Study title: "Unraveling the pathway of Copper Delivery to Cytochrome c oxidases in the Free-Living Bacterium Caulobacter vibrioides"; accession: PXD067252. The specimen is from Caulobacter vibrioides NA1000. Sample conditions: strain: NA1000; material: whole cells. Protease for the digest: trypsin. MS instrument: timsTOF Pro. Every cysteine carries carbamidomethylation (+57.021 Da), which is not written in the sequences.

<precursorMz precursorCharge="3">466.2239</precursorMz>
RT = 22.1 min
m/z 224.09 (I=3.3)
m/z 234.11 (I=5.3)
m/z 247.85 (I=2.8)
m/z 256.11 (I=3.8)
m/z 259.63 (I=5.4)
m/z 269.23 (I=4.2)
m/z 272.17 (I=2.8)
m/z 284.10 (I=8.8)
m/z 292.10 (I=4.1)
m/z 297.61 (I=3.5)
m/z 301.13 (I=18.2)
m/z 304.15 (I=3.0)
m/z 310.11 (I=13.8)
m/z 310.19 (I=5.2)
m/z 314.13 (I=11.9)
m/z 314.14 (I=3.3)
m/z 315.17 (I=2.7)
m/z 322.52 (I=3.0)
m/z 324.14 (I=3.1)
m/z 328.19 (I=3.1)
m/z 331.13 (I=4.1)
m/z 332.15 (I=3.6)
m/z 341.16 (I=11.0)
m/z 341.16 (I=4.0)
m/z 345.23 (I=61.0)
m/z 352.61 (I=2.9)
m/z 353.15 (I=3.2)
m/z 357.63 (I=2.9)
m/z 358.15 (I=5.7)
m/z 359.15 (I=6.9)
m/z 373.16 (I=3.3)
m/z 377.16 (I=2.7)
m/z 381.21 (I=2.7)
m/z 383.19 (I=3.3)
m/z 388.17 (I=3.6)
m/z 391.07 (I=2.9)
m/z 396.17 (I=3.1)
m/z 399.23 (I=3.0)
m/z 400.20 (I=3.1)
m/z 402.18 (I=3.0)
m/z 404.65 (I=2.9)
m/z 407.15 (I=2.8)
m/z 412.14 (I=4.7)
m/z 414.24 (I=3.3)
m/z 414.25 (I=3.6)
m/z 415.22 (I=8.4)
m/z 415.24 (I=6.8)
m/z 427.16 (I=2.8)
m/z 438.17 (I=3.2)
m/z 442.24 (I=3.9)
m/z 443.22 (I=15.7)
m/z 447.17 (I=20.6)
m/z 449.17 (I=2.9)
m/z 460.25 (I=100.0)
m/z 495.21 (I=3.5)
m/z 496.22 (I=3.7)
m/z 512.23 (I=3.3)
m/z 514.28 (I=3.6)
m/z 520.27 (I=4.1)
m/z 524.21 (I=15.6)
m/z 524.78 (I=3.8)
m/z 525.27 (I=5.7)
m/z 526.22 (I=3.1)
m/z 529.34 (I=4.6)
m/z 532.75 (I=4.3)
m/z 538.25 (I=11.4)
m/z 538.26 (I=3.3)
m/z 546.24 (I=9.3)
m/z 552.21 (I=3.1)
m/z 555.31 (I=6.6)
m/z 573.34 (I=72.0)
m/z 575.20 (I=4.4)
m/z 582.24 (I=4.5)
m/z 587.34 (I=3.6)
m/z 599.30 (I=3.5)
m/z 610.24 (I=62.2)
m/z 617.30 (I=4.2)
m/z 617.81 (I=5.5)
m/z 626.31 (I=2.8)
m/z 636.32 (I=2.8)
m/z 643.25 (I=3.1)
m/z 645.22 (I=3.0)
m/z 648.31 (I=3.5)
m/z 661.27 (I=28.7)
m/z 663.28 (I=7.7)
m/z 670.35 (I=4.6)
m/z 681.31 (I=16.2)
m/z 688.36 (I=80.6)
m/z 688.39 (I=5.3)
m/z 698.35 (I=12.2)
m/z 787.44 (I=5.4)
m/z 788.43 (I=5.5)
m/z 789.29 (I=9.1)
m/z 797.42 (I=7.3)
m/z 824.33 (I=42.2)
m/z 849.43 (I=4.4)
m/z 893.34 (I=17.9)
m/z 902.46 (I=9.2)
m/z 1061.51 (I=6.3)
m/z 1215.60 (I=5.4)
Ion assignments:
y3 +GLR	345.23
y4 +N(deam)	460.25
y5 +L	573.34
y6 +D	688.36
y7 +V	787.44
y8 +D	902.46
y9^2+ +H	520.27
y11^2+ +HG	617.30
b2 +YH	301.13
b3 +G	358.15
b4 +H	495.21
b5 +D	610.24
b7 +VD	824.33
y4-H2O	442.24
y4-NH3	443.22
y6-H2O	670.35
y11-H2O	1215.60
a5	582.24
internal GHD	310.11
internal VDL	328.19
internal HGHD	447.17
ID: YHGHDVDLN(deam)GLR
Reliability: 99%
Theoretical neutral mass: 1395.6531 Da
Error: -2.3 ppm
Intensity explained: 56%
Bonds covered: 9 of 11
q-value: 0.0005
Protein match: Type I secretion protein CdzA, transmembrane ATPase/peptidase (cdzA, A0A0H3C646)
Neutral mass: 1395.650 Da
Residues the ladder does not order: G10-R12